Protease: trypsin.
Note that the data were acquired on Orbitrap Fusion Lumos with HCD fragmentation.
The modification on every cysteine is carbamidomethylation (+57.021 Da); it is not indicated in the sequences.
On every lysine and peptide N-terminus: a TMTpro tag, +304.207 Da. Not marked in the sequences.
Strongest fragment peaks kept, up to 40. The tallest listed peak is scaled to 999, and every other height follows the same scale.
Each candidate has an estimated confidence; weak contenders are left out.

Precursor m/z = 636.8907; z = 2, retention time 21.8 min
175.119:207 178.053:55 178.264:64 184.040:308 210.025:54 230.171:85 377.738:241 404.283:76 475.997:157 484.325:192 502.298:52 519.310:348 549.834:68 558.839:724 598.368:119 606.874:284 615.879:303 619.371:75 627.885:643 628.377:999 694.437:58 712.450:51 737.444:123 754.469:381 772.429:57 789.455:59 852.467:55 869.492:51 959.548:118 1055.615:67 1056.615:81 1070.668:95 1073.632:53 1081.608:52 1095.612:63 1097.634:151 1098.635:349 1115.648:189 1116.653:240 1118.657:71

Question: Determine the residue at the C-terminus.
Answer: That is arginine (R).

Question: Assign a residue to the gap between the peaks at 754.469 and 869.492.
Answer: The residue mass of aspartate (D) is 115.027, which matches the gap of 115.023.

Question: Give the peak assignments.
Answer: 175.119 y1, 484.325 y4, 754.469 y7, 377.738 y7++, 869.492 y8, 404.283 b1, 519.310 b2, 789.455 b5, 549.834 b8++, 737.444 y7-NH3, 852.467 y8-NH3, 772.429 b5-NH3, 627.885 prec-H2O++, 628.377 prec-NH3++

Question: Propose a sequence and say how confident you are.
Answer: VDGGRPVLR, probability 0.98

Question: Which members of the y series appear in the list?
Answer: y1, y4, y7 and y8.

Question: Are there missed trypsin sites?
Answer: It has none.

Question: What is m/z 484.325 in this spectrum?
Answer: The ion y4 accounts for m/z 484.325: the last 4 residues (PVLR), charge 1+.

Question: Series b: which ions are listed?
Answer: b1, b2, b5 and b8.